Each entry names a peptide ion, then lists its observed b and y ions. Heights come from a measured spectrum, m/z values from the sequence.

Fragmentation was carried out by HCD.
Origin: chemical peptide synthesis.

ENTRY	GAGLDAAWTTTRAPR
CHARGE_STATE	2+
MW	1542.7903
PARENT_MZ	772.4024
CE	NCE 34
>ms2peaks
129.07;4 [b2]
175.12;13 [y1]
186.09;11 [b3]
272.17;11 [y2]
299.17;3 [b4]
343.21;11 [y3]
401.73;2 [y7^2]
414.20;5 [b5]
485.24;3 [b6]
494.77;6 [y8^2]
499.31;1 [y4]
530.29;5 [y9^2]
556.27;5 [b7]
565.81;100 [y10^2]
600.36;2 [y5]
623.32;6 [y11^2]
679.86;3 [y12^2]
701.41;4 [y6]
708.37;8 [y13^2]
743.89;3 [y14^2]
802.45;5 [y7]
988.53;6 [y8]
1059.57;4 [y9]
1130.61;3 [y10]
1201.60;5 [b12]
1245.63;5 [y11]
1272.63;2 [b13]
1369.69;2 [b14]

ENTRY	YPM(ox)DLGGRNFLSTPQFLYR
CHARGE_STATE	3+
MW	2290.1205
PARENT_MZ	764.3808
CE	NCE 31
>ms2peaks
175.12;15 [y1]
261.12;17 [b2]
338.18;5 [y2]
408.16;1 [b3]
412.23;47 [y6^2]
451.27;5 [y3]
462.75;9 [y7^2]
510.73;2 [b9^2]
523.19;8 [b4]
584.27;10 [b10^2]
598.33;18 [y4]
636.27;5 [b5]
640.81;8 [b11^2]
684.32;2 [b12^2]
726.39;15 [y5]
799.93;7 [y13^2]
823.45;100 [y6]
828.44;59 [y14^2]
884.98;55 [y15^2]
924.49;19 [y7]
942.49;73 [y16^2]
1011.53;53 [y8]
1016.01;43 [y17^2]
1064.54;11 [y18^2]
1124.61;9 [y9]

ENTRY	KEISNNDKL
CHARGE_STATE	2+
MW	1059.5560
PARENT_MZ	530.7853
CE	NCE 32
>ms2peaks
132.10;11 [y1]
258.14;22 [b2]
260.20;50 [y2]
371.23;56 [b3]
375.22;17 [y3]
458.26;8 [b4]
465.24;6 [b8^2]
489.27;14 [y4]
572.30;8 [b5]
603.31;19 [y5]
686.35;11 [b6]
690.34;86 [y6]
801.37;97 [b7]
803.43;100 [y7]
929.47;19 [b8]
932.47;69 [y8]

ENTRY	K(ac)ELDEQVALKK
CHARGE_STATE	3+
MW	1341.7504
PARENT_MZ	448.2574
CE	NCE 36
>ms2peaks
147.11;100 [y1]
275.21;57 [y2]
300.16;94 [b2]
388.29;28 [y3]
413.24;55 [b3]
459.33;73 [y4]
522.31;9 [y9^2]
528.27;65 [b4]
558.40;28 [y5]
657.31;8 [b5]
930.53;8 [y8]

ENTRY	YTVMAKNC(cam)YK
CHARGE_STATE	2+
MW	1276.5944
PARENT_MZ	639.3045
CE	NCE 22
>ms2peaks
147.11;12 [y1]
265.12;32 [b2]
364.19;25 [b3]
457.71;12 [y7^2]
495.23;14 [b4]
507.25;100 [y8^2]
557.77;45 [y9^2]
566.26;21 [b5]
584.25;21 [y4]
712.34;35 [y5]
783.38;55 [y6]
914.42;62 [y7]
1013.49;44 [y8]
1114.54;11 [y9]

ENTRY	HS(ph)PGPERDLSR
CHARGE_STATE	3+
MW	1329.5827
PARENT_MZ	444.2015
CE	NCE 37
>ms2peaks
175.12;26 [y1]
262.15;5 [y2]
305.06;19 [b2]
323.69;7 [y5^2]
375.24;24 [y3]
436.73;10 [y7^2]
459.14;6 [b4]
465.24;14 [y8^2]
478.68;1 [b8^2]
490.26;10 [y4]
513.77;100 [y9^2]

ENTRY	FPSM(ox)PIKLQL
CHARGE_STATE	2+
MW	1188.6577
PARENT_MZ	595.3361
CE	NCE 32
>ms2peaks
132.10;14 [y1]
245.13;32 [b2]
260.16;21 [y2]
332.16;18 [b3]
356.24;7 [y6^2]
373.24;5 [y3]
429.76;7 [y7^2]
465.76;8 [b8^2]
473.28;3 [y8^2]
479.20;38 [b4]
501.34;27 [y4]
521.80;88 [y9^2]
529.79;12 [b9^2]
614.42;5 [y5]
689.33;44 [b6]
711.48;100 [y6]
817.43;14 [b7]
858.51;14 [y7]
930.51;16 [b8]
945.54;43 [y8]
1042.60;4 [y9]
1058.57;7 [b9]

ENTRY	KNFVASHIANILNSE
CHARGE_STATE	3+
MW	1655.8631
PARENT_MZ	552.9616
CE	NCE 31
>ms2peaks
148.06;56 [y1]
235.09;61 [y2]
349.14;10 [y3]
392.71;9 [b7^2]
449.25;7 [b8^2]
484.77;13 [b9^2]
541.79;100 [b10^2]
598.33;90 [b11^2]
647.35;3 [b6]
654.87;26 [b12^2]
711.90;9 [b13^2]
755.41;6 [b14^2]
784.41;7 [b7]
897.49;6 [b8]
968.53;4 [b9]
1082.57;3 [b10]
1195.66;3 [b11]

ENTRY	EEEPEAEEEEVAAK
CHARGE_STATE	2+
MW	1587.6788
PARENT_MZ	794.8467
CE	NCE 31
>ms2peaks
147.11;19 [y1]
218.15;21 [y2]
259.09;51 [b2]
289.19;29 [y3]
388.14;15 [b3]
388.26;15 [y4]
517.30;14 [y5]
601.28;100 [y11^2]
646.34;18 [y6]
685.27;8 [b6]
775.38;40 [y7]
814.31;23 [b7]
904.43;47 [y8]
975.46;72 [y9]
1104.51;28 [y10]
1201.56;100 [y11]
1330.60;9 [y12]